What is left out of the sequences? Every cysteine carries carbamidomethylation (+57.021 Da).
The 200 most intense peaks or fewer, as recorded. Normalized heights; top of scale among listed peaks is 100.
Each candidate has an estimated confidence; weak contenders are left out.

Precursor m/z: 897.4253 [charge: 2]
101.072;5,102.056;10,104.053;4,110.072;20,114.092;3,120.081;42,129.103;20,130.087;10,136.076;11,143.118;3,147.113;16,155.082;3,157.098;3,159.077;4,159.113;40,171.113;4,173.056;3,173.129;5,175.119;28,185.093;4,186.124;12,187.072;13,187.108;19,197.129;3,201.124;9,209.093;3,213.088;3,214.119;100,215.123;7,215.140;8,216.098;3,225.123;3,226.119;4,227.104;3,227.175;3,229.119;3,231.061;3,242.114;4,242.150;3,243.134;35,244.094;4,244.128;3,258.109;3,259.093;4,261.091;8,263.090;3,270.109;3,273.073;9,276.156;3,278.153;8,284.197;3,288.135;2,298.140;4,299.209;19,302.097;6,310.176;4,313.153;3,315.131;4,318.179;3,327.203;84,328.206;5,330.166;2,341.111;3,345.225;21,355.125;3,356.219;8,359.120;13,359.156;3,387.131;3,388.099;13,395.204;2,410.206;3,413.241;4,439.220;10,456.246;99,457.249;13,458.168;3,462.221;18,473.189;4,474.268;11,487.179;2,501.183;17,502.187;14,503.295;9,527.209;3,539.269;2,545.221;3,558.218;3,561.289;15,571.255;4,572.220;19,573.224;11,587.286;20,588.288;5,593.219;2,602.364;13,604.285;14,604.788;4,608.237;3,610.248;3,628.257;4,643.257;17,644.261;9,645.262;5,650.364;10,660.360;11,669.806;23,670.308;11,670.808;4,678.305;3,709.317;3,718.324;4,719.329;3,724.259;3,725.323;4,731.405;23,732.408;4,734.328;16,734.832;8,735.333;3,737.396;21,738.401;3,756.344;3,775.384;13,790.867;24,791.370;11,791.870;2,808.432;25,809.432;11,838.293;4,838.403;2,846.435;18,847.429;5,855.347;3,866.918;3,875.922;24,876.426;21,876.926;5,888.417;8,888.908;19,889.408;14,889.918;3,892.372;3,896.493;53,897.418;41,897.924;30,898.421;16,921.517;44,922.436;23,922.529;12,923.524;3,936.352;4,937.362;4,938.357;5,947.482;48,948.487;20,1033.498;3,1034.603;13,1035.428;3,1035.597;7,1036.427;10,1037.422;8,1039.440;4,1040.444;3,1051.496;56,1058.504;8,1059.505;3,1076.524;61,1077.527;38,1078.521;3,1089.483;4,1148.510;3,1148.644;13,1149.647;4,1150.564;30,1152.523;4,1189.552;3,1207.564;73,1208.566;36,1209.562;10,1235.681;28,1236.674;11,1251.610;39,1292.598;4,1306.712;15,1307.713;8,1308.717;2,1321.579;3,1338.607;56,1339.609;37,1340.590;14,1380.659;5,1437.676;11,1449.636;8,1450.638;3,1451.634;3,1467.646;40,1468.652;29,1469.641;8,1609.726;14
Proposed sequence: [+43.0058]-GLLEMMETDEKEGLR
Match confidence: 0.99
Modified residues: carbamylation on the N-terminus; Formula: C73H124N20O28S2; Theoretical neutral mass: 1792.8335 Da; Share of listed intensity explained: 49%
Matched peaks: y1 +R 175.119 | y3 +GL 345.225 | y4 +E 474.268 | y5 +K 602.364 | y6 +E 731.405 | y7 +D 846.435 | y8 +T 947.482 | y9 +E 1076.524 | y10 +M 1207.564 | y10^2+ 604.285 | y11 +M 1338.607 | y11^2+ 669.806 | y12 +E 1467.646 | y12^2+ 734.328 | y13^2+ +L 790.867 | b2 +[+43.0058]-GL 214.119 | b3 +L 327.203 | b4 +E 456.246 | b5 +M 587.286 | b6 +M 718.324 | b12 1449.636 | b12^2+ 725.323 | y9-H2O 1058.504 | y10-H2O 1189.552 | y11-NH3 1321.579 | y14-H2O^2+ 838.403 | a2 186.124 | a3 299.209 | precursor-H2O^2+ 888.417 | precursor-NH3^2+ 888.908 | internal GL-CO 143.118 | internal EG-CO 159.077 | internal GL 171.113 | internal EG 187.072 | internal LE-CO 215.140 | internal LE-H2O 225.123 | internal LL 227.175 | internal LE 243.134 | internal EM 261.091 | internal MM 263.090 | internal LLE 356.219 | immonium E 102.056 | immonium M 104.053 | b2 M+1 215.123 | b3 M+1 328.206 | b4 M+1 457.249 | b5 M+1 588.288 | y10^2+ M+1 604.788 | y11^2+ M+1 670.308 | y11^2+ M+2 670.808 | b6 M+1 719.329 | y6 M+1 732.408 | y12^2+ M+1 734.832 | y12^2+ M+2 735.333 | y13^2+ M+1 791.370 | y13^2+ M+2 791.870 | precursor-NH3^2+ M+1 889.408 | y8 M+1 948.487 | y9-H2O M+1 1059.505 | y9 M+1 1077.527 | y9 M+2 1078.521 | y10 M+1 1208.566 | y10 M+2 1209.562 | y11 M+1 1339.609 | b12 M+1 1450.638 | b12 M+2 1451.634 | y12 M+1 1468.652

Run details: The sample originates from Homo sapiens. Sample details: material: kidney tissue; method: LC-MS/MS, Q Exactive HF. Peptides were generated by digestion with trypsin. Fragment ions were generated by HCD.